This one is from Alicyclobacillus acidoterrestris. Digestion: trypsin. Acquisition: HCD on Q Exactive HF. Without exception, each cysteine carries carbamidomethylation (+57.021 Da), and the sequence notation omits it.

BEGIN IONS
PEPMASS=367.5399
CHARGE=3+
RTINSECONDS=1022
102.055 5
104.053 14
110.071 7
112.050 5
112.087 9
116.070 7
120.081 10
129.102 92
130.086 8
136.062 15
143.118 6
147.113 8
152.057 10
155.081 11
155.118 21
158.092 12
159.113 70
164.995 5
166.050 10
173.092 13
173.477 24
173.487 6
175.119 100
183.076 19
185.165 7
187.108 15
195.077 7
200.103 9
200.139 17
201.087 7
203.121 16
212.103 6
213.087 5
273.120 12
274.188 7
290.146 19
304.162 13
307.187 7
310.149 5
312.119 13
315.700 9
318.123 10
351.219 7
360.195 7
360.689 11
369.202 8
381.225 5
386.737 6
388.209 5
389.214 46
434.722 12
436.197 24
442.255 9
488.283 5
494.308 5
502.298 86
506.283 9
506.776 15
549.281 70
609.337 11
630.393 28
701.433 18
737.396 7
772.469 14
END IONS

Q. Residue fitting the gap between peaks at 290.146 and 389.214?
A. Observed 99.068, residue mass 99.068, matched to valine (V).

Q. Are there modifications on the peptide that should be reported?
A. No, none.

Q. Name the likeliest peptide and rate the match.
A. AQEAAKLVDR, probability 99%

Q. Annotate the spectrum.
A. 175.119 y1, 502.298 y4, 389.214 y3, 630.393 y5, 290.146 y2, 183.076 b2-NH3, 701.433 y6, 200.139 internal AK, 506.776 y9-NH3²⁺, 772.469 y7, 312.119 b3-NH3, 173.092 internal EA-CO, 273.120 y2-NH3, 158.092 y1-NH3, 315.700 y5²⁺, 442.255 y8-H2O²⁺, 506.283 y9-H2O²⁺, 112.087 imm. R-NH3, 200.103 b2, 307.187 y5-NH3²⁺, 351.219 y6²⁺, 201.087 internal EA, 386.737 y7²⁺, 102.055 imm. E

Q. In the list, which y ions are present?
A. y1, y2, y3, y4, y5, y6 and y7.